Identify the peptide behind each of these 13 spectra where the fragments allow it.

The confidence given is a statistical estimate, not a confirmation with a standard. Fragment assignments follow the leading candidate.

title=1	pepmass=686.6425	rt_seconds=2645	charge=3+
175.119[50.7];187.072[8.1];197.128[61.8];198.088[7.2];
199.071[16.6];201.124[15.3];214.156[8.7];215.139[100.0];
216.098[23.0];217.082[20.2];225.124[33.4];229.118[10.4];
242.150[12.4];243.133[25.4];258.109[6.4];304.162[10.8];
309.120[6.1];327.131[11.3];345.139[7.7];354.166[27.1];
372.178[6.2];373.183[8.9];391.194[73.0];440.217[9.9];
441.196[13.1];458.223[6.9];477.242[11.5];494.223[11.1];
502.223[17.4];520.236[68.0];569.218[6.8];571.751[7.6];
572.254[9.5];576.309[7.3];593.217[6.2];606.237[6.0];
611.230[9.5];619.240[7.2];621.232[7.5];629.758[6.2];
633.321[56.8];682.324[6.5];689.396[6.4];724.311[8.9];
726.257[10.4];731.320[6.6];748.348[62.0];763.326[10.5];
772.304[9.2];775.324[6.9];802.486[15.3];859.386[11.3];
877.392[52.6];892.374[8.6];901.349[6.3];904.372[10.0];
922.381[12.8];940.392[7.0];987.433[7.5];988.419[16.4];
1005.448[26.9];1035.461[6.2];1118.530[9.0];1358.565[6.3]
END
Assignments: [(175.119, "y1+ +R"), (304.162, "y2+ +E"), (391.194, "y3+ +S"), (520.236, "y4+ +E"), (633.321, "y5+ +L"), (748.348, "y6+ +D"), (877.392, "y7+ +E"), (1005.448, "y8+ +Q"), (1118.530, "y9+ +L"), (1358.565, "y11+ +SE[Cation:Al]"), (243.133, "b2+ +EL"), (372.178, "b3+ +E"), (940.392, "b8+"), (373.183, "y3-H2O+"), (502.223, "y4-H2O+"), (731.320, "y6-NH3+"), (859.386, "y7-H2O+"), (987.433, "y8-H2O+"), (988.419, "y8-NH3+"), (494.223, "y8-H2O++"), (225.124, "b2-H2O+"), (354.166, "b3-H2O+"), (441.196, "b4-H2O+"), (922.381, "b8-H2O+"), (1035.461, "b9-H2O+"), (215.139, "a2+"), (198.088, "internal SQ-H2O"), (199.071, "internal ES-H2O"), (201.124, "internal IS"), (214.156, "internal QI-CO"), (216.098, "internal SQ"), (217.082, "internal ES"), (229.118, "internal DL"), (242.150, "internal QI"), (258.109, "internal QE"), (327.131, "internal ESQ-H2O"), (345.139, "internal ESQ"), (458.223, "internal LESQ")]
Rank 1: ELESQISELQEDLESER + an aluminium ion in place of three protons (+23.958 Da) (site open)
Conf.: high
Other contenders: nothing close
From protein: Myosin-9 (MYH9, P35579)
Residues: 1108-1124
Species: Homo sapiens

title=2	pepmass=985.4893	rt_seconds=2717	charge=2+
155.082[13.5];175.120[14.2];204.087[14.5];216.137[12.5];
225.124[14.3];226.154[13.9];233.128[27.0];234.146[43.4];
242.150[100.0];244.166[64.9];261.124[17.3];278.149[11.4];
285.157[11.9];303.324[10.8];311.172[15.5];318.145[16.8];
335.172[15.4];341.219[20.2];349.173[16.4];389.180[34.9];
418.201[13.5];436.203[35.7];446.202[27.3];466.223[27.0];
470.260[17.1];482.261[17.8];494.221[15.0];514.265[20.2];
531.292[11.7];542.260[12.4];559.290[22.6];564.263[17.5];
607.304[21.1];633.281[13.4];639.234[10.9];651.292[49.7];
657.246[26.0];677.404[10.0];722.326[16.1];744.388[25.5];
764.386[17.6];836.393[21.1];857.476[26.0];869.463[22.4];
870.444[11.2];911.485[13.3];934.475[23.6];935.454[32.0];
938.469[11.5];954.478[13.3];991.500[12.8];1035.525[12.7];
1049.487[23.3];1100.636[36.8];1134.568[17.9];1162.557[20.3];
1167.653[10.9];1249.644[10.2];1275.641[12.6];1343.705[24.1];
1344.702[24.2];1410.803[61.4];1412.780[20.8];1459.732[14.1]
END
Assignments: [(234.146, "y2+ +SK"), (349.173, "y3+ +D"), (436.203, "y4+ +S"), (564.263, "y5+ +Q"), (651.292, "y6+ +S"), (764.386, "y7+ +L"), (934.475, "y9+ +GL"), (1035.525, "y10+ +T"), (242.150, "b2+ +LQ"), (341.219, "b3+ +V"), (494.221, "b4+ +E[Cation:Al]"), (607.304, "b5+ +L"), (722.326, "b6+ +D"), (935.454, "b8+ +NV"), (216.137, "y2-H2O+"), (418.201, "y4-H2O+"), (633.281, "y6-H2O+"), (559.290, "y11-NH3++"), (1459.732, "y14-NH3+"), (225.124, "b2-NH3+"), (466.223, "a4+")]
Rank 1: LQVELDNVTGLLSQSDSK + an aluminium ion in place of three protons (+23.958 Da) (site open)
Conf.: high
Other contenders: nothing close
From protein: Myosin-9 (MYH9, P35579)
Residues: 1278-1295
Species: Homo sapiens

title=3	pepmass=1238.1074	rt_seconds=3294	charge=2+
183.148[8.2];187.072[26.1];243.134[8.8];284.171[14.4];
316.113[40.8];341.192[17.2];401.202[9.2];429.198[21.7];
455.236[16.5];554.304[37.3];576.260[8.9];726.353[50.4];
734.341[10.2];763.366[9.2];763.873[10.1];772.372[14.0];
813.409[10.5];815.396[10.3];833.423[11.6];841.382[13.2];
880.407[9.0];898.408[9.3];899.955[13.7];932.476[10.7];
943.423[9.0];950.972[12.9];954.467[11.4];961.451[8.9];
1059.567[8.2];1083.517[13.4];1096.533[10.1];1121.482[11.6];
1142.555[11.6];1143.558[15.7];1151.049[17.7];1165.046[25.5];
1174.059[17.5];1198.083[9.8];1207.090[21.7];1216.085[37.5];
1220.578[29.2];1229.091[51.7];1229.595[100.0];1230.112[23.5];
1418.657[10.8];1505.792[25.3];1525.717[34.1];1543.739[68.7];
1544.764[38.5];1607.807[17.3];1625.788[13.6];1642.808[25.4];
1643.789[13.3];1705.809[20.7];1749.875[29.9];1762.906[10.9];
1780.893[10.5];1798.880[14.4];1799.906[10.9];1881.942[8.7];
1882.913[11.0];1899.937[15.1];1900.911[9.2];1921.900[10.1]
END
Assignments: [(284.171, "y2+ +HK"), (341.192, "y3+ +G"), (455.236, "y4+ +N"), (554.304, "y5+ +V"), (726.353, "y7+ +GD"), (841.382, "y8+ +D"), (954.467, "y9+ +L"), (1543.739, "y14+"), (772.372, "y14++"), (1642.808, "y15+ +V"), (1798.880, "y17+ +GV"), (899.955, "y17++"), (1899.937, "y18+ +T"), (187.072, "b2+ +GE"), (316.113, "b3+ +E"), (429.198, "b4+ +L"), (576.260, "b5+ +F"), (734.341, "b7+ +TG"), (932.476, "b9+ +VV"), (1749.875, "b16+"), (1921.900, "b18+ +GD"), (1165.046, "b22++"), (1525.717, "y14-H2O+"), (763.366, "y14-H2O++"), (763.873, "y14-NH3++"), (1625.788, "y15-NH3+"), (813.409, "y15-NH3++"), (1780.893, "y17-H2O+"), (1881.942, "y18-H2O+"), (1882.913, "y18-NH3+"), (815.396, "b8-H2O+"), (401.202, "a4+"), (1229.091, "p-H2O++"), (1229.595, "p-NH3++"), (243.134, "internal EL")]
Rank 1: GEELFTGVVPILVELDGDVNGHK + a calcium ion in place of two protons (+37.947 Da) (site open)
Conf.: high
Other contenders: nothing close
From protein: Green fluorescent protein (GFP, P42212)
Residues: 4-26
Species: Aequorea victoria

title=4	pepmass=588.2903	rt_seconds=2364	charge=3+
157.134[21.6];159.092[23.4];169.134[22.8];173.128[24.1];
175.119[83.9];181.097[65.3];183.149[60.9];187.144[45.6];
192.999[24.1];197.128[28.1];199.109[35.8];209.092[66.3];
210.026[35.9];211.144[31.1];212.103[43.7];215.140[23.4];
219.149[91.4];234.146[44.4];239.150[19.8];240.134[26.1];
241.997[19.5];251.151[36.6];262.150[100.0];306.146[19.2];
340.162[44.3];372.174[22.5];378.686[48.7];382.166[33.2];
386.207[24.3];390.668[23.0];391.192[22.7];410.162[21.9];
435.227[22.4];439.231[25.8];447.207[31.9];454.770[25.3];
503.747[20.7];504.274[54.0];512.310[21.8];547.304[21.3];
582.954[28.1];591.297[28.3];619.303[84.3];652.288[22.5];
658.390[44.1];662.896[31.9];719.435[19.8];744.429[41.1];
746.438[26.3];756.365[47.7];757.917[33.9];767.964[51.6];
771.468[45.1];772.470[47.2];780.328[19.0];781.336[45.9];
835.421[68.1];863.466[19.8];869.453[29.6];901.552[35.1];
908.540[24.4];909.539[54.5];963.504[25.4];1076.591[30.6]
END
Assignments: [(175.119, "y1+ +R"), (262.150, "y2+ +S"), (391.192, "y3+ +E"), (504.274, "y4+ +L"), (619.303, "y5+ +D"), (756.365, "y6+ +H"), (378.686, "y6++"), (869.453, "y7+ +L"), (435.227, "y7++"), (386.207, "b3+ +KQE"), (652.288, "b5+ +LE[Cation:Al]"), (781.336, "b6+ +E"), (239.150, "b2-H2O+"), (240.134, "b2-NH3+"), (382.166, "b6-H2O++")]
Rank 1: KQELEEILHDLESR with an aluminium ion in place of three protons (+23.958 Da); the site is not settled
Conf.: high
Other contenders: nothing close
From protein: Myosin-10 (MYH10, P35580)
Residues: 917-930
Species: Homo sapiens

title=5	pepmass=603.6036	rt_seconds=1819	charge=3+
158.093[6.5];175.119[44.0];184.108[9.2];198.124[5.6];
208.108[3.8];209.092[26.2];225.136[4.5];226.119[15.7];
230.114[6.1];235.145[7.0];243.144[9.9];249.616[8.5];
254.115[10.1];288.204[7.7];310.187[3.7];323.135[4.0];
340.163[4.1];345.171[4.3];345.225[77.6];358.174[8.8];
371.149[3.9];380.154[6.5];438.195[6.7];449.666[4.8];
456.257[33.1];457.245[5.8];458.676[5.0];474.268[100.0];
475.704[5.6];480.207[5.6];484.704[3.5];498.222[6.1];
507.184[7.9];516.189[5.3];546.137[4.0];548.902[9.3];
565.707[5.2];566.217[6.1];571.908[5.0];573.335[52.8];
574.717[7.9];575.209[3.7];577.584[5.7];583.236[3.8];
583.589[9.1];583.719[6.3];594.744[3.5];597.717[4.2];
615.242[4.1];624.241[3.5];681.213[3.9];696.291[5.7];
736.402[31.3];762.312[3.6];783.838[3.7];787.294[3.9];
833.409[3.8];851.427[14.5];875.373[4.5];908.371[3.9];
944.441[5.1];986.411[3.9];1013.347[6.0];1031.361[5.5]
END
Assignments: [(175.119, "y1+ +R"), (288.204, "y2+ +L"), (345.225, "y3+ +G"), (474.268, "y4+ +E"), (573.335, "y5+ +V"), (736.402, "y6+ +Y"), (851.427, "y7+ +D"), (783.838, "y13++"), (243.144, "b2+ +NK"), (380.154, "b3+ +D[Cation:Na]"), (158.093, "y1-NH3+"), (456.257, "y4-H2O+"), (457.245, "y4-NH3+"), (833.409, "y7-H2O+"), (225.136, "b2-H2O+"), (226.119, "b2-NH3+")]
Rank 1: NKDQGTYEDYVEGLR, carrying a sodium ion in place of a proton (+21.982 Da) at an undetermined site
Conf.: high
Other contenders: nothing close
From protein: Myosin light polypeptide 6 (MYL6, P60660)
Residues: 80-94
Species: Homo sapiens

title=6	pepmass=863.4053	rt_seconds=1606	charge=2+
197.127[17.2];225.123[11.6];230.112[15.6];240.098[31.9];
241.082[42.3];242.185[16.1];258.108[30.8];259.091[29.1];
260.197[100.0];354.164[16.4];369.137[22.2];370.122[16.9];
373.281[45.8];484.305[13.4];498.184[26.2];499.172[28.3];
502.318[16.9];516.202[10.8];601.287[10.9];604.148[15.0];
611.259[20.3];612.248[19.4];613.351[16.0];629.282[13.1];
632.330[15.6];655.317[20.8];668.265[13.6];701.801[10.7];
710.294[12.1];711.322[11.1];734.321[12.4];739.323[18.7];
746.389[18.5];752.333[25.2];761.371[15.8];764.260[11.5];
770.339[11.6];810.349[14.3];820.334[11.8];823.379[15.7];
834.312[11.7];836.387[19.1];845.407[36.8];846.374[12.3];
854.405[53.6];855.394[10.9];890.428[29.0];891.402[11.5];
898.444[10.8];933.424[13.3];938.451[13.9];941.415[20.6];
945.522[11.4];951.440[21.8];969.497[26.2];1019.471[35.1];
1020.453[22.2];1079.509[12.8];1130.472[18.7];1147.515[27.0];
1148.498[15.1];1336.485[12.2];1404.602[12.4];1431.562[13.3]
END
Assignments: none
Rank 1: not identified

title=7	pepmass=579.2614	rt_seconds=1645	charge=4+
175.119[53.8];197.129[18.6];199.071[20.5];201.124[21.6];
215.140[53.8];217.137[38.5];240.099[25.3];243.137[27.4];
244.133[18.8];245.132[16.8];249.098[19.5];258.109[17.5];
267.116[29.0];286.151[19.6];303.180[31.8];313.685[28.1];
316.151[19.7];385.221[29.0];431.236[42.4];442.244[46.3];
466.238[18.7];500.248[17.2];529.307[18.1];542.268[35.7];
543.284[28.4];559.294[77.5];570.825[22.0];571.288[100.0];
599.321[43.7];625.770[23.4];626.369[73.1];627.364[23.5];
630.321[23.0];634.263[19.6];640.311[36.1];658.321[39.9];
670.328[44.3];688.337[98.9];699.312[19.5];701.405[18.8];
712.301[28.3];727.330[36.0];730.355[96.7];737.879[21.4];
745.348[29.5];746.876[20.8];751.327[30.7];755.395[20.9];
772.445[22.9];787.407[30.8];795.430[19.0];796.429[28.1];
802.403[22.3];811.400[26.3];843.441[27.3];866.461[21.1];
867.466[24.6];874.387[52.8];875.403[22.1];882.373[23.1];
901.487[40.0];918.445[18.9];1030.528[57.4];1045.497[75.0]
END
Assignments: none
Rank 1: unidentified

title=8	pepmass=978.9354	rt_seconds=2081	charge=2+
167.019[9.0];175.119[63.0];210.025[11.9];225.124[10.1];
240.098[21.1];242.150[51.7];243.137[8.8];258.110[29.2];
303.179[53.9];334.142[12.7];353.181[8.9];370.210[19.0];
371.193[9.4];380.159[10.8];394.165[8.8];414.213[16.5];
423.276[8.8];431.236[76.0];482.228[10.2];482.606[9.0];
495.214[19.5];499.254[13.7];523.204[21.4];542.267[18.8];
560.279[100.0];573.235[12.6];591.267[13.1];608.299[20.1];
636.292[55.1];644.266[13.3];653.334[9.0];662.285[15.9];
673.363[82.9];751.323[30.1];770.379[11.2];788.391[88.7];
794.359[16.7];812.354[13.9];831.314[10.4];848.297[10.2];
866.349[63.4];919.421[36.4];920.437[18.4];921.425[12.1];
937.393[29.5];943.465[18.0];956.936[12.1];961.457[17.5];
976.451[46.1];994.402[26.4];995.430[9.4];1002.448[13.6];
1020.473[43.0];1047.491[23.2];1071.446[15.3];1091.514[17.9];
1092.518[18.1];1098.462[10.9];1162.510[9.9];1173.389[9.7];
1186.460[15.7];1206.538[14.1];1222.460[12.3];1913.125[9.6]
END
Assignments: [(175.119, "y1+ +R"), (303.179, "y2+ +Q"), (431.236, "y3+ +Q"), (560.279, "y4+ +E"), (673.363, "y5+ +L"), (788.391, "y6+ +D"), (919.421, "y7+ +M"), (1020.473, "y8+ +T"), (1091.514, "y9+ +A"), (1206.538, "y10+ +D"), (242.150, "b2+ +LQ"), (370.210, "b3+ +Q"), (523.204, "b4+ +E[Cation:Al]"), (636.292, "b5+ +L"), (751.323, "b6+ +D"), (866.349, "b7+ +D"), (937.393, "b8+ +A"), (414.213, "y3-NH3+"), (542.267, "y4-H2O+"), (770.379, "y6-H2O+"), (225.124, "b2-NH3+"), (353.181, "b3-NH3+"), (495.214, "a4+"), (608.299, "a5+"), (240.098, "internal EQ-H2O"), (258.110, "internal EQ"), (371.193, "internal LEQ"), (499.254, "internal LEQQ"), (1092.518, "y9+ isotope")]
Rank 1: LQQELDDATMDLEQQR plus an aluminium ion in place of three protons (+23.958 Da), site not determined
Conf.: high
Other contenders: nothing close
From protein: Myosin-14 (MYH14, Q7Z406)
Residues: 1442-1457
Species: Homo sapiens

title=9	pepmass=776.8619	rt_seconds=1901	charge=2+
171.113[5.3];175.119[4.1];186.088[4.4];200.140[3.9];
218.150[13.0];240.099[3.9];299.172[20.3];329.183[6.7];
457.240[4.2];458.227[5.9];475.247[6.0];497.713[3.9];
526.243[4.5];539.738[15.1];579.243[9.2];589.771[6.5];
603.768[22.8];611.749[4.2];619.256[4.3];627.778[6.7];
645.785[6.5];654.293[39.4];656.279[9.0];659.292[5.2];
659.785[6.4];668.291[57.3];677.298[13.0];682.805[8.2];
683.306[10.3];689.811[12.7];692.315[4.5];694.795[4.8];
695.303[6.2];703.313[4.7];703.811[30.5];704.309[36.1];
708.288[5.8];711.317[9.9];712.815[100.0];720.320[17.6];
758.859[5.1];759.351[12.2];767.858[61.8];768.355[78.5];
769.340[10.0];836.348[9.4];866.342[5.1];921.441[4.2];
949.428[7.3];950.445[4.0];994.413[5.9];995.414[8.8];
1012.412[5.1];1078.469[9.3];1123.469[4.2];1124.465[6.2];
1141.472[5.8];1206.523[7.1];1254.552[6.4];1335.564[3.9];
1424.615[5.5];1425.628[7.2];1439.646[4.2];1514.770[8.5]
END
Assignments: [(218.150, "y2+ +AK"), (475.247, "y4+ +QE"), (1141.472, "y9+"), (1254.552, "y10+ +L"), (627.778, "y10++"), (1439.646, "y12+ +GQ"), (720.320, "y12++"), (171.113, "b2+ +IG"), (299.172, "b3+ +Q"), (579.243, "b5+ +LE[Cation:Ca]"), (708.288, "b6+ +E"), (836.348, "b7+ +Q"), (949.428, "b8+ +L"), (1078.469, "b9+ +E"), (1206.523, "b10+ +Q"), (1335.564, "b11+ +E"), (200.140, "y2-H2O+"), (329.183, "y3-H2O+"), (457.240, "y4-H2O+"), (458.227, "y4-NH3+"), (1123.469, "y9-H2O+"), (619.256, "y10-NH3++"), (682.805, "y11-H2O++"), (683.306, "y11-NH3++"), (711.317, "y12-H2O++"), (921.441, "a8+"), (767.858, "p-H2O++"), (768.355, "p-NH3++")]
Rank 1: IGQLEEQLEQEAK with a calcium ion in place of two protons (+37.947 Da) (unlocalised)
Conf.: high
Other contenders: nothing close
From protein: Myosin-10 (MYH10, P35580)
Residues: 1823-1835
Species: Homo sapiens

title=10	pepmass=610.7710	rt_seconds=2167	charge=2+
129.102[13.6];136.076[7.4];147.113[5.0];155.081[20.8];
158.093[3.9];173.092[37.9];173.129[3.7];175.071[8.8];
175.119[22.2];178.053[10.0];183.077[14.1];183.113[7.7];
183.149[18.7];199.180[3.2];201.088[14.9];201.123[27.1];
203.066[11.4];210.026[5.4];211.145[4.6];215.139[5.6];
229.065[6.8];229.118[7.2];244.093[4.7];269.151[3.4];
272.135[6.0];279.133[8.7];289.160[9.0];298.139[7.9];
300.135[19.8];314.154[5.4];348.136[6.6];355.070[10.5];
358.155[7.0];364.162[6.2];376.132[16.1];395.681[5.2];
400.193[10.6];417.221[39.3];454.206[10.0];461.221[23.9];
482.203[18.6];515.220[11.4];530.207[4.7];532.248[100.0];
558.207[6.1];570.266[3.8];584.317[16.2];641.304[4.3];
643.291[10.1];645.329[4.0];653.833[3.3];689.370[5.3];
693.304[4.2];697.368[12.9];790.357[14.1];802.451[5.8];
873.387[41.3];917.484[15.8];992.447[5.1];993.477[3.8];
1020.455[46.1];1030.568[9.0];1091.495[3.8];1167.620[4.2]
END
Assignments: [(175.119, "y1+ +R"), (289.160, "y2+ +N"), (417.221, "y3+ +Q"), (532.248, "y4+ +D"), (645.329, "y5+ +I"), (873.387, "y7+ +N[Ammonia-loss]M"), (1020.455, "y8+ +F"), (1091.495, "y9+ +A"), (201.088, "b2+ +EA"), (158.093, "y1-NH3+"), (272.135, "y2-NH3+"), (400.193, "y3-NH3+"), (515.220, "y4-NH3+"), (183.077, "b2-H2O+"), (558.207, "b5-H2O+"), (173.092, "a2+"), (201.123, "internal ID-CO"), (229.065, "internal N[Ammonia-loss]M"), (229.118, "internal ID"), (244.093, "internal DQ"), (376.132, "internal FN[Ammonia-loss]M")]
Rank 1: EAFN[Ammonia-loss]MIDQNR
Conf.: moderate
Other contenders: nothing close

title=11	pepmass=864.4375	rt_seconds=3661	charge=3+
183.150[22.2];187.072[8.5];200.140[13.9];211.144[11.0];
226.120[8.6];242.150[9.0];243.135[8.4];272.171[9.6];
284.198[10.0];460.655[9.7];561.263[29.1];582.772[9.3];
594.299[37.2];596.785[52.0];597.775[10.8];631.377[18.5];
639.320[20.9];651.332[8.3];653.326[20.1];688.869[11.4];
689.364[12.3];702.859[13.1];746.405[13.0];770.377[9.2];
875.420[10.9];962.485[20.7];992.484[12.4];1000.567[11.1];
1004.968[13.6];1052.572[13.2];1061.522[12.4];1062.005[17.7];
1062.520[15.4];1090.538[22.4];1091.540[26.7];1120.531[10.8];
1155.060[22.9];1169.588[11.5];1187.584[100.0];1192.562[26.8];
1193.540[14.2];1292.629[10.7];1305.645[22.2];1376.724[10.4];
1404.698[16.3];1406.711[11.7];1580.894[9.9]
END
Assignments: [(631.377, "y5+"), (746.405, "y6+ +D"), (962.485, "y8+ +SE"), (1090.538, "y10+ +GA"), (1187.584, "y11+ +P"), (594.299, "y11++"), (1004.968, "y18++"), (1061.522, "y19++ +L"), (284.198, "b3+ +GLL"), (992.484, "b8+"), (1192.562, "b10+ +EA"), (1305.645, "b11+ +L"), (1404.698, "b12+ +V"), (1169.588, "y11-H2O+"), (1376.724, "a12+"), (226.120, "internal PGA"), (243.135, "internal LE"), (1091.540, "y10+ isotope")]
Rank 1: GLLWLLEEEALVPGASEDTLLER with a potassium ion in place of a proton (+37.956 Da) (unlocalised)
Conf.: high
Other contenders: nothing close
From protein: Unconventional myosin-XVIIIa (MYO18A, Q92614)
Residues: 878-900
Species: Homo sapiens

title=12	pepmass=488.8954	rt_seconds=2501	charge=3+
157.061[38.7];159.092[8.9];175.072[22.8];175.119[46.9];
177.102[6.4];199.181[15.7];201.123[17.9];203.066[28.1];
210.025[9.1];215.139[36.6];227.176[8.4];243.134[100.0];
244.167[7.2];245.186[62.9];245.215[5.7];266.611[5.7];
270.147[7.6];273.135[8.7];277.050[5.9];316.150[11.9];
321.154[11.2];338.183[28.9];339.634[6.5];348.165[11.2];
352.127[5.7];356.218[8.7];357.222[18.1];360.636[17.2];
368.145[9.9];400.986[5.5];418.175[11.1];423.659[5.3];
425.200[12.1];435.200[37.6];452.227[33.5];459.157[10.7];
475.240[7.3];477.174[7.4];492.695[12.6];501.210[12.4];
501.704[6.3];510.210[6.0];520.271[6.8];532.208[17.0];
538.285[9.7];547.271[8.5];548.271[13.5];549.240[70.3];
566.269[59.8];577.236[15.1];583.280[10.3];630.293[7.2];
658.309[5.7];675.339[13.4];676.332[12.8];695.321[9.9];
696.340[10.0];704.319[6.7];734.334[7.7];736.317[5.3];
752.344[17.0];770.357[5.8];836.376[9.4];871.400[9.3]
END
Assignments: [(175.119, "y1+ +R"), (338.183, "y2+ +Y"), (452.227, "y3+ +N"), (566.269, "y4+ +N"), (770.357, "y6+ +GF"), (203.066, "b2+ +SD"), (316.150, "b3+ +L"), (695.321, "b6+ +LLE[Cation:Al]"), (752.344, "b7+ +G"), (321.154, "y2-NH3+"), (435.200, "y3-NH3+"), (549.240, "y4-NH3+"), (510.210, "y8-NH3++"), (734.334, "b7-H2O+"), (175.072, "a2+")]
Rank 1: SDLLLEGFNNYR with an aluminium ion in place of three protons (+23.958 Da) (unlocalised)
Conf.: high
Other contenders: nothing close
From protein: Myosin-10 (MYH10, P35580)
Residues: 297-308
Species: Homo sapiens

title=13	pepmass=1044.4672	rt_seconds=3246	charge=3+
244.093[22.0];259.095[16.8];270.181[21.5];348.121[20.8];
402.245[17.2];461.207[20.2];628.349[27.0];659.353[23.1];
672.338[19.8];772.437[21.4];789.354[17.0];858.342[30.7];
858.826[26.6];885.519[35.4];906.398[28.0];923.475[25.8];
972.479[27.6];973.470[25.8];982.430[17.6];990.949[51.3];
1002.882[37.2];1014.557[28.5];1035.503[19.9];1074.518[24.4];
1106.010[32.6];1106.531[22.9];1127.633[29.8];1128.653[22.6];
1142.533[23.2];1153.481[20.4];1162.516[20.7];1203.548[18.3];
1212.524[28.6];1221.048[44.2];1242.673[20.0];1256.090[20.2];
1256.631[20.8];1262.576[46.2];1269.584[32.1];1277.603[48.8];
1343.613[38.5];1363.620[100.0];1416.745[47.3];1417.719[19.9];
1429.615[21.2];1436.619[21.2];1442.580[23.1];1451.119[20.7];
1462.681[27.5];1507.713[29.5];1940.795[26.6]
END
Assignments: [(402.245, "y3+ +LNR"), (659.353, "y5+ +QE"), (772.437, "y6+ +L"), (885.519, "y7+ +L"), (1014.557, "y8+ +E"), (1127.633, "y9+ +L"), (1242.673, "y10+ +D"), (1416.745, "y12+ +SS"), (990.949, "y17++"), (1106.010, "y19++ +MV"), (1221.048, "y21++ +TE"), (1277.603, "y22++ +L"), (1451.119, "y25++ +SEM"), (982.430, "y17-NH3++"), (1212.524, "y21-NH3++"), (348.121, "internal MSE"), (461.207, "internal SEML")]
Rank 1: VMSEMLTEMVPGQEDSSDLELLQELNR and a calcium ion in place of two protons (+37.947 Da), position not fixed by the fragments
Conf.: high
Other contenders: nothing close
From protein: TOM1-like protein 2 (TOM1L2, Q6ZVM7)
Residues: 237-263
Species: Homo sapiens

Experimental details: Source organism: Homo sapiens. USF2 was identified as a repressor of lysosomal genes, and this study seeks its co-repressor complex. GFP-tagged USF2 was overexpressed in HEK293T cells and pulled down with GFP-Trap beads, and the co-purified proteins were identified by LC-MS/MS. Sample details: strain: HEK293T; material: cells; genotype: overexpression of GFP-USF2; treatment: GFP-Trap pull-down (bait GFP-USF2); extract: GFP-Trap eluate. The digesting enzyme was trypsin. Fragmentation was carried out by HCD, with Orbitrap Exploris 240 as the instrument.